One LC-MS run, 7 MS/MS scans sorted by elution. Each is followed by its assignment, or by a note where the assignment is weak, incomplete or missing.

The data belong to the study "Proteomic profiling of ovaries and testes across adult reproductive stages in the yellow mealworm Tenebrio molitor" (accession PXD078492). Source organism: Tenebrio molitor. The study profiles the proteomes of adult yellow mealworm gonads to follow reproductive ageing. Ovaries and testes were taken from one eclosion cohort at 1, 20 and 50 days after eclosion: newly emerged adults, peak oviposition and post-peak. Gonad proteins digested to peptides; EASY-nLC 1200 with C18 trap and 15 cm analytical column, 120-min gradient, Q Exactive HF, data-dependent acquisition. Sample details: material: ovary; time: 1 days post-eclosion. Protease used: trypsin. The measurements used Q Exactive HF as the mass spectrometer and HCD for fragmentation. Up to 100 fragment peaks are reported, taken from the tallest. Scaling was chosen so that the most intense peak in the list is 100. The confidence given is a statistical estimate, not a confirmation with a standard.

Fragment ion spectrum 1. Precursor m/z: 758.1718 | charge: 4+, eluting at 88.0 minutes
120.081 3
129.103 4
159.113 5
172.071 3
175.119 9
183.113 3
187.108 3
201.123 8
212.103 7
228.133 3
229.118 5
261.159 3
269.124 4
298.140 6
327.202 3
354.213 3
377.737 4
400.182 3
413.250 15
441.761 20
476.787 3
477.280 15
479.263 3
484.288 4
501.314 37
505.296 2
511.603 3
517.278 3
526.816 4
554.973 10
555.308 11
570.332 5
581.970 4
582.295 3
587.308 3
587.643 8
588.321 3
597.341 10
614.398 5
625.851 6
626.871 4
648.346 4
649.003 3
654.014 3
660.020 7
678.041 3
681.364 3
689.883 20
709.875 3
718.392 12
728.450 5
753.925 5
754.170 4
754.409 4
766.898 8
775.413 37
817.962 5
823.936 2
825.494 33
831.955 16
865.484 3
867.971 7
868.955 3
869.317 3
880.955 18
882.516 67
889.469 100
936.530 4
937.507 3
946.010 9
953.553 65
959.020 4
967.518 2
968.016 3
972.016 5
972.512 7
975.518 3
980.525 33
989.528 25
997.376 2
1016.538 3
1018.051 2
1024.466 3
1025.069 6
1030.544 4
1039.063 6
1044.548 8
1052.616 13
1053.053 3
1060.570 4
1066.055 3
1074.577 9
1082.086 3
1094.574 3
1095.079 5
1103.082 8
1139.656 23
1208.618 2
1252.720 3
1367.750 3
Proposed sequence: [Carbamyl]-RVVISRPTGPSGQGNLDISVAGPNIPTKR
Estimated probability: 50%
Explained peaks: [(175.12, "y1 +R"), (501.31, "y4 +PTK"), (614.40, "y5 +I"), (825.49, "y7 +PN"), (413.25, "y7(2+)"), (882.52, "y8 +G"), (441.76, "y8(2+)"), (953.55, "y9 +A"), (477.28, "y9(2+)"), (1052.62, "y10 +V"), (526.82, "y10(2+)"), (1139.66, "y11 +S"), (570.33, "y11(2+)"), (626.87, "y12(2+) +I"), (377.74, "b6(2+)"), (476.79, "b8(2+) +PT"), (505.30, "b9(2+) +G"), (597.34, "b11(2+) +PS"), (625.85, "b12(2+) +G"), (689.88, "b13(2+) +Q"), (718.39, "b14(2+) +G"), (479.26, "b14(3+)"), (775.41, "b15(2+) +N"), (517.28, "b15(3+)"), (831.96, "b16(2+) +L"), (554.97, "b16(3+)"), (889.47, "b17(2+) +D"), (946.01, "b18(2+) +I"), (989.53, "b19(2+) +S"), (660.02, "b19(3+)"), (1039.06, "b20(2+) +V"), (1074.58, "b21(2+) +A"), (1103.08, "b22(2+) +G"), (484.29, "y4-17"), (865.48, "y8-17"), (936.53, "y9-17"), (681.36, "b13-17(2+)"), (709.88, "b14-17(2+)"), (766.90, "b15-17(2+)"), (880.96, "b17-17(2+)"), (980.53, "b19-18(2+)"), (1030.54, "b20-17(2+)"), (1094.57, "b22-17(2+)"), (159.11, "internal SV-28"), (172.07, "internal GN"), (183.11, "internal IS-18"), (187.11, "internal SV"), (201.12, "internal IS"), (212.10, "internal PN"), (228.13, "internal NL"), (229.12, "internal LD"), (269.12, "internal GPN"), (327.20, "internal PTK"), (400.18, "internal GNLD"), (555.31, "b16(3+)+i"), (1095.08, "b22-17(2+)+i")]

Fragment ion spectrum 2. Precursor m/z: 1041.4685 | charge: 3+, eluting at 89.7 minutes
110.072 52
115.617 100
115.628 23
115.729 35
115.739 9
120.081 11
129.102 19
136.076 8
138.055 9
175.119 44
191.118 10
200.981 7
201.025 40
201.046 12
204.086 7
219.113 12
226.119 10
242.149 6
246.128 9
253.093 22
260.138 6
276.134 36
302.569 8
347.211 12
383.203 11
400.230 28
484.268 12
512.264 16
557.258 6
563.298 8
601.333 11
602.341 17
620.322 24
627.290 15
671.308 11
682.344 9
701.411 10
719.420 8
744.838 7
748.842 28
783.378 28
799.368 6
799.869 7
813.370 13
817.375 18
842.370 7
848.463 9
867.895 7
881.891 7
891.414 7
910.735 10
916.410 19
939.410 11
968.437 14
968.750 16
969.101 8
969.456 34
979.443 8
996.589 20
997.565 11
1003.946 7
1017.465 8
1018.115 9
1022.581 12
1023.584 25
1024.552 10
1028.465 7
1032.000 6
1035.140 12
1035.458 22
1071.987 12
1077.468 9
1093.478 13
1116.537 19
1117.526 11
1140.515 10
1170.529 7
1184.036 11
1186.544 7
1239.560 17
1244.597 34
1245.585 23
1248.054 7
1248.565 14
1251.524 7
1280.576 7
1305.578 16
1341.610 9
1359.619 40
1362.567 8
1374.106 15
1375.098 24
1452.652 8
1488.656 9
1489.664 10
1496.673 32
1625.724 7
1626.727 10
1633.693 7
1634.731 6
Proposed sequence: AFGVHDQSHSFQFHHDQFWYGYPQR at M+1
Estimated probability: 99%
Modified residues: none; Backbone bonds with an ion: 21 of 24
Explained peaks: [(175.12, "y1 +R"), (400.23, "y3 +PQ"), (563.30, "y4 +Y"), (620.32, "y5 +G"), (783.38, "y6 +Y"), (969.46, "y7 +W"), (1116.54, "y8 +F"), (1244.60, "y9 +Q"), (1359.62, "y10 +D"), (1496.67, "y11 +H"), (748.84, "y11(2+)"), (817.38, "y12(2+) +H"), (1028.47, "y15(2+) +FQF"), (1071.99, "y16(2+) +S"), (1140.52, "y17(2+) +H"), (1184.04, "y18(2+) +S"), (1248.05, "y19(2+) +Q"), (1305.58, "y20(2+) +D"), (1374.11, "y21(2+) +H"), (968.44, "y23(3+) +GV"), (219.11, "b2 +AF"), (276.13, "b3 +G"), (512.26, "b5 +VH"), (627.29, "b6 +D"), (842.37, "b8 +QS"), (979.44, "b9 +H"), (1341.61, "b12 +SFQ"), (671.31, "b12(2+)"), (1488.66, "b13 +F"), (744.84, "b13(2+)"), (1625.72, "b14 +H"), (813.37, "b14(2+)"), (881.89, "b15(2+) +H"), (939.41, "b16(2+) +D"), (1251.52, "b20(2+)"), (383.20, "y3-17"), (1239.56, "y19-17(2+)"), (191.12, "a2"), (484.27, "a5"), (1035.14, "prec-18(3+)"), (1035.46, "prec-17(3+)"), (226.12, "internal PQ"), (253.09, "internal HD"), (110.07, "imm. H"), (120.08, "imm. F"), (136.08, "imm. Y"), (1248.57, "y19(2+)+i"), (1489.66, "b13+i"), (1626.73, "b14+i")]

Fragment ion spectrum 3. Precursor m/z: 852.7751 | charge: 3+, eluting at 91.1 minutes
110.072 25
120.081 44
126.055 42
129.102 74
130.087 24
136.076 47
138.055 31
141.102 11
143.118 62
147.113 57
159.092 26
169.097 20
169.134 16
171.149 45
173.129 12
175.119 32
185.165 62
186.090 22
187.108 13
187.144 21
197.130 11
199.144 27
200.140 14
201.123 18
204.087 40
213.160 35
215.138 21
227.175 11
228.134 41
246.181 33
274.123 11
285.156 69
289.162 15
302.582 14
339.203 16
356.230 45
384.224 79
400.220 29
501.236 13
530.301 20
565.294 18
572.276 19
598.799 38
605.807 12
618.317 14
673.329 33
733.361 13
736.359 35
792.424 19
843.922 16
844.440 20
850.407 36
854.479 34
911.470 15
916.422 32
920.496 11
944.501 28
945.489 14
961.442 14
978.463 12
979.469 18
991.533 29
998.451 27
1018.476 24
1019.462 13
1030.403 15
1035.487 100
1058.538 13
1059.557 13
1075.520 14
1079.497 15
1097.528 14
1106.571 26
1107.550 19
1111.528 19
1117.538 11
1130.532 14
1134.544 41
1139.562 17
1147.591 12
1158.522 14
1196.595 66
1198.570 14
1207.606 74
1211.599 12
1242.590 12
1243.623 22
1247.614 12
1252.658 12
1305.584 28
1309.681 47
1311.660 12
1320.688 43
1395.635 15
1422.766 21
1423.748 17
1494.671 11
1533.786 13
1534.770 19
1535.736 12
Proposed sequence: VVSTLH[Carbamidomethyl]TATGGDLLVGQNGNGFDVK
Estimated probability: 15%
Also possible: VVSTLHTATGGD[Carbamidomethyl]LLVGQNGNGFDVK (prob. 15%)
Explained peaks (best match): [(147.11, "y1 +K"), (246.18, "y2 +V"), (565.29, "y5 +GFD"), (736.36, "y7 +GN"), (850.41, "y8 +N"), (978.46, "y9 +Q"), (1035.49, "y10 +G"), (1134.54, "y11 +V"), (1247.61, "y12 +L"), (199.14, "b2 +VV"), (1196.60, "b12"), (598.80, "b12(2+)"), (1309.68, "b13 +L"), (1422.77, "b14 +L"), (129.10, "y1-18"), (130.09, "y1-17"), (961.44, "y9-17"), (1018.48, "y10-17"), (1117.54, "y11-17"), (171.15, "a2"), (285.16, "internal VGQ"), (110.07, "imm. H"), (120.08, "imm. F")]

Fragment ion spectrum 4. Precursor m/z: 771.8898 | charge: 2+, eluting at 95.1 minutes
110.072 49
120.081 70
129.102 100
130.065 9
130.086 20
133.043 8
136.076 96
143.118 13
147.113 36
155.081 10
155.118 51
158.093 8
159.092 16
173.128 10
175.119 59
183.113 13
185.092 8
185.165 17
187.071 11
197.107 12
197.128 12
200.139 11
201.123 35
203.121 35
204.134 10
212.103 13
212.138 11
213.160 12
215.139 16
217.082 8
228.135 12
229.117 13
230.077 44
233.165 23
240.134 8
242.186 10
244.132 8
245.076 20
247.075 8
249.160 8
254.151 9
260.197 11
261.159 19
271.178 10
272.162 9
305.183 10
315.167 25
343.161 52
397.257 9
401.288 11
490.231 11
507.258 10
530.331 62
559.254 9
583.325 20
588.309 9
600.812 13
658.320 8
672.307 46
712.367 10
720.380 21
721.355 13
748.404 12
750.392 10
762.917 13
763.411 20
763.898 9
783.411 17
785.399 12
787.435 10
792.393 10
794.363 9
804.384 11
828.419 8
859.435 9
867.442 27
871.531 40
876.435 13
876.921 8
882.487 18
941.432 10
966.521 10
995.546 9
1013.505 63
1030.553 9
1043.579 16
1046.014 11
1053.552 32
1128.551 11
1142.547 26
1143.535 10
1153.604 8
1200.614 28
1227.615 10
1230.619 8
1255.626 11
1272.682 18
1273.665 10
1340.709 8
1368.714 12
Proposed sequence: [Carbamyl]-GEIFSVFHGEHLK
Estimated probability: 85%
Modified residues: carbamylation on the N-terminus; Backbone bonds with an ion: 10 of 12
Explained peaks: [(147.11, "y1 +K"), (260.20, "y2 +L"), (397.26, "y3 +H"), (583.33, "y5 +GE"), (720.38, "y6 +H"), (867.44, "y7 +F"), (966.52, "y8 +V"), (1053.55, "y9 +S"), (1200.61, "y10 +F"), (600.81, "y10(2+)"), (230.08, "b2 +[Carbamyl]-GE"), (343.16, "b3 +I"), (490.23, "b4 +F"), (129.10, "y1-18"), (130.09, "y1-17"), (242.19, "y2-18"), (559.25, "b5-18"), (658.32, "b6-18"), (315.17, "a3"), (110.07, "imm. H"), (120.08, "imm. F")]

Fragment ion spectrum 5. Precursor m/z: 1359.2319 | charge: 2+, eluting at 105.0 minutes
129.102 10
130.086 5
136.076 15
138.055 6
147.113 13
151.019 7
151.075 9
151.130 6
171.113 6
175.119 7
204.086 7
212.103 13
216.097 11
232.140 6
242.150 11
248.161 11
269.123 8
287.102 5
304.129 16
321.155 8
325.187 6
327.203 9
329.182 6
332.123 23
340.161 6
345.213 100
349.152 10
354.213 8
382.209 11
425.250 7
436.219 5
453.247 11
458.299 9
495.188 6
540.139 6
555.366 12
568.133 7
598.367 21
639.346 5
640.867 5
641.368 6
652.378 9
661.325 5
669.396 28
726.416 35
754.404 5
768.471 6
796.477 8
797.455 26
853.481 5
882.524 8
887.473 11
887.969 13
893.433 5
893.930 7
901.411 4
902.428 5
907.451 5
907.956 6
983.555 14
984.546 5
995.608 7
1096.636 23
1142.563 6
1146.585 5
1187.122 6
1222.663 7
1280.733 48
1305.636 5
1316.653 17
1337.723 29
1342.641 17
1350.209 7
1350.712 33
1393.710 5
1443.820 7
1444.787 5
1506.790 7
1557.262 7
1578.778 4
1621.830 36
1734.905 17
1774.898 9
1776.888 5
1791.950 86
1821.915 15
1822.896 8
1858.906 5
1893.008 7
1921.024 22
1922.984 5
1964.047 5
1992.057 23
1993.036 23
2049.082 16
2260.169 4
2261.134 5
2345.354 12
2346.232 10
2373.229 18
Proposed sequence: [Carbamyl]-VVISRPTGPSGQGNLDISVAGPNIPTK
Estimated probability: 55%
Explained peaks: [(147.11, "y1 +K"), (248.16, "y2 +T"), (345.21, "y3 +P"), (458.30, "y4 +I"), (669.40, "y6 +PN"), (726.42, "y7 +G"), (797.46, "y8 +A"), (983.56, "y10 +SV"), (1096.64, "y11 +I"), (242.15, "b2 +[Carbamyl]-VV"), (598.37, "b5 +ISR"), (796.48, "b7 +PT"), (853.48, "b8 +G"), (1222.66, "b12"), (1393.71, "b14 +GN"), (1506.79, "b15 +L"), (1621.83, "b16 +D"), (1734.91, "b17 +I"), (1821.92, "b18 +S"), (1921.02, "b19 +V"), (1992.06, "b20 +A"), (2049.08, "b21 +G"), (2260.17, "b23 +PN"), (2373.23, "b24 +I"), (1187.12, "b24(2+)"), (129.10, "y1-18"), (130.09, "y1-17"), (327.20, "y3-18"), (652.38, "y6-17"), (2346.23, "y24-17"), (768.47, "a7"), (1893.01, "a19"), (1964.05, "a20"), (1350.21, "prec-18(2+)"), (1350.71, "prec-17(2+)"), (171.11, "internal VA"), (212.10, "internal PN"), (269.12, "internal GPN"), (325.19, "internal PNI"), (340.16, "internal AGPN"), (382.21, "internal GPNI")]

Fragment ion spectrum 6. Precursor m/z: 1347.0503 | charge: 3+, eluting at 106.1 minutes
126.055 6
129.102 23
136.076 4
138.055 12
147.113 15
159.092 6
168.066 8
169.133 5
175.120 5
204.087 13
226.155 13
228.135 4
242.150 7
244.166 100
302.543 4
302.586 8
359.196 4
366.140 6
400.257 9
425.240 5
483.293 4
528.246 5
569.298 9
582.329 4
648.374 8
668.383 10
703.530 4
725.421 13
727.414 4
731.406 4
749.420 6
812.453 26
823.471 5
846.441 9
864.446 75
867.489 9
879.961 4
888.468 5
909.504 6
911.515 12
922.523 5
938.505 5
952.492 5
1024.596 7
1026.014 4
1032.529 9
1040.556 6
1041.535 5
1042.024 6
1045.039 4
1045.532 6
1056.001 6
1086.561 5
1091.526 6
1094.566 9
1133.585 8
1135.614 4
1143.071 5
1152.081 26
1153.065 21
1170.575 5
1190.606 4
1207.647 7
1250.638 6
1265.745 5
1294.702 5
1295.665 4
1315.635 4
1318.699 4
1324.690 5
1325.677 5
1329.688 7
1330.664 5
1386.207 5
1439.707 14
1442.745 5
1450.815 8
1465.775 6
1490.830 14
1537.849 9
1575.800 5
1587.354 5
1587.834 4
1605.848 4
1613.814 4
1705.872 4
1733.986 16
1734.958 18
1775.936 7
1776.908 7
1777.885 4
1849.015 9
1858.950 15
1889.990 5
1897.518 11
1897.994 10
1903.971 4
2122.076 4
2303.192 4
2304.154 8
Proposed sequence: KGTITFTDPATGKQETVQGQVDPVSGQIQIVSGPVLDPK at M+3
Estimated probability: 99%
Modified residues: none; Backbone bonds with an ion: 26 of 38; Source protein: Moesin/ezrin/radixin homolog 1 (GEV33_008956, A0A8J6LA58); Residues: 1780-1818
Explained peaks: [(147.11, "y1 +K"), (244.17, "y2 +P"), (359.20, "y3 +D"), (725.42, "y7"), (812.45, "y8 +S"), (911.52, "y9 +V"), (1024.60, "y10 +I"), (1265.75, "y12 +IQ"), (1450.82, "y14 +GQ"), (1537.85, "y15 +S"), (1733.99, "y17 +PV"), (867.49, "y17(2+)"), (1849.02, "y18 +D"), (1295.67, "y25(2+)"), (400.26, "b4"), (648.37, "b6 +TF"), (749.42, "b7 +T"), (864.45, "b8 +D"), (1032.53, "b10 +PA"), (1133.59, "b11 +T"), (1190.61, "b12 +G"), (1318.70, "b13 +K"), (1575.80, "b15 +QE"), (1775.94, "b17 +TV"), (888.47, "b17(2+)"), (1903.97, "b18 +Q"), (952.49, "b18(2+)"), (1045.04, "b20(2+) +GQ"), (1094.57, "b21(2+) +V"), (2303.19, "b22 +D"), (1152.08, "b22(2+)"), (1386.21, "b27(2+)"), (1442.75, "b28(2+) +I"), (129.10, "y1-18"), (226.16, "y2-18"), (1135.61, "y11-17"), (483.29, "b5-18"), (242.15, "b5-18(2+)"), (731.41, "b7-18"), (846.44, "b8-18"), (879.96, "b17-17(2+)"), (1143.07, "b22-18(2+)"), (228.14, "internal VQ"), (425.24, "internal PVLD"), (582.33, "internal PVSGQI"), (1045.53, "b20(2+)+i")]

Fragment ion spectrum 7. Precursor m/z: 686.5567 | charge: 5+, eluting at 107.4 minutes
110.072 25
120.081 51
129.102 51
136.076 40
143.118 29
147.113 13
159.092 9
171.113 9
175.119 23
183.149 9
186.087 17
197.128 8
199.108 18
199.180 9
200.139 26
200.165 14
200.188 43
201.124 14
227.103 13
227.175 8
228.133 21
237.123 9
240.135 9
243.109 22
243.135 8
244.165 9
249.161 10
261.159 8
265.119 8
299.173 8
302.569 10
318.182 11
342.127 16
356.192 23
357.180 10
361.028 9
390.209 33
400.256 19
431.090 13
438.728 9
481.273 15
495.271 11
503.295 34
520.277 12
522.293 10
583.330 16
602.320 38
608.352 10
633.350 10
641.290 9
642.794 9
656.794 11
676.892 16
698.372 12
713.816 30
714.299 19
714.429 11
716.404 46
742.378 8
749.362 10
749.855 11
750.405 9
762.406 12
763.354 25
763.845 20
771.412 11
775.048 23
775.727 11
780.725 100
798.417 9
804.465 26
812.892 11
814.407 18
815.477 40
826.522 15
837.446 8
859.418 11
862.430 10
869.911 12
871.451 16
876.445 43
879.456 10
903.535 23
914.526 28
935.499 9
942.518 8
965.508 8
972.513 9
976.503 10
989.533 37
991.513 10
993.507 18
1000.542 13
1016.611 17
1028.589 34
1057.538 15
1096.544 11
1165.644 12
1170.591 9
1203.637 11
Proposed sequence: YKDILENLVPEDEKEAFTQHNVVNVLTNR at M+1
Estimated probability: 99%
Modified residues: none; Backbone bonds with an ion: 17 of 28; Source protein: CRAL-TRIO domain-containing protein (GEV33_010640, A0A8J6L9N4); Residues: 11-39
Explained peaks: [(175.12, "y1 +R"), (390.21, "y3 +TN"), (503.30, "y4 +L"), (716.40, "y6 +NV"), (815.48, "y7 +V"), (1028.59, "y9 +NV"), (1165.64, "y10 +H"), (583.33, "y10(2+)"), (771.41, "y13(2+) +FTQ"), (871.45, "y15(2+) +EA"), (935.50, "y16(2+) +K"), (1057.54, "y18(2+) +DE"), (1170.59, "y20(2+) +PE"), (780.73, "y20(3+)"), (520.28, "b4"), (633.35, "b5 +L"), (762.41, "b6 +E"), (876.45, "b7 +N"), (438.73, "b7(2+)"), (989.53, "b8 +L"), (495.27, "b8(2+)"), (798.42, "y14-17(2+)"), (991.51, "y17-17(2+)"), (859.42, "b7-17"), (972.51, "b8-17"), (197.13, "internal VP"), (199.11, "internal PE-28"), (199.18, "internal IL-28"), (200.14, "internal NL-28"), (227.10, "internal PE"), (227.18, "internal IL"), (228.13, "internal NL"), (243.14, "internal LE"), (342.13, "internal PED"), (357.18, "internal LEN"), (110.07, "imm. H"), (120.08, "imm. F"), (136.08, "imm. Y")]